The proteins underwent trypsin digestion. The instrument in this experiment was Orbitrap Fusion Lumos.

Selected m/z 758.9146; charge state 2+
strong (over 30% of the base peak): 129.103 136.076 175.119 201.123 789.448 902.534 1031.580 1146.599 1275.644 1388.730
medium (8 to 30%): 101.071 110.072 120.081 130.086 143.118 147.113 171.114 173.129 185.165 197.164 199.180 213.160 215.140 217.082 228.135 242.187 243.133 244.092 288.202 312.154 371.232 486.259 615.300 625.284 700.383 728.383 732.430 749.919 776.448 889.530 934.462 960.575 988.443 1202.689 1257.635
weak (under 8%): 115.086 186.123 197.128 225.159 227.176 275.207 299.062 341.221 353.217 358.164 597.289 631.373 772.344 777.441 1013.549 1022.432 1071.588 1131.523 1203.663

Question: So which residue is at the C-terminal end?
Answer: Arginine (R)

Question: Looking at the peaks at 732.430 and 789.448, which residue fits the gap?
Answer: That is a gap of 57.018, so it matches glycine (G) (residue mass 57.021).

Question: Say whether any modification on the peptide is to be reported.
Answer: No, nothing to report.

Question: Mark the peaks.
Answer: 175.119 [y1] | 631.373 [y5] | 732.430 [y6] | 789.448 [y7] | 902.534 [y8] | 1031.580 [y9] | 1146.599 [y10] | 1275.644 [y11] | 1388.730 [y12] | 242.187 [b2] | 371.232 [b3] | 486.259 [b4] | 615.300 [b5] | 728.383 [b6] | 1257.635 [y11-H2O] | 225.159 [b2-NH3] | 353.217 [b3-H2O] | 597.289 [b5-H2O] | 749.919 [precursor-H2O^2+] | 143.118 [int IG-CO] | 171.114 [int IG] | 197.128 [int TL-H2O] | 199.180 [int LL-CO] | 215.140 [int TL] | 227.176 [int LL] | 243.133 [int LE] | 358.164 [int LED]

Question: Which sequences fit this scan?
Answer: KLEDEIGTTLLER (0.99)

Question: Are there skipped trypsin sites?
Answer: 1, located after K1.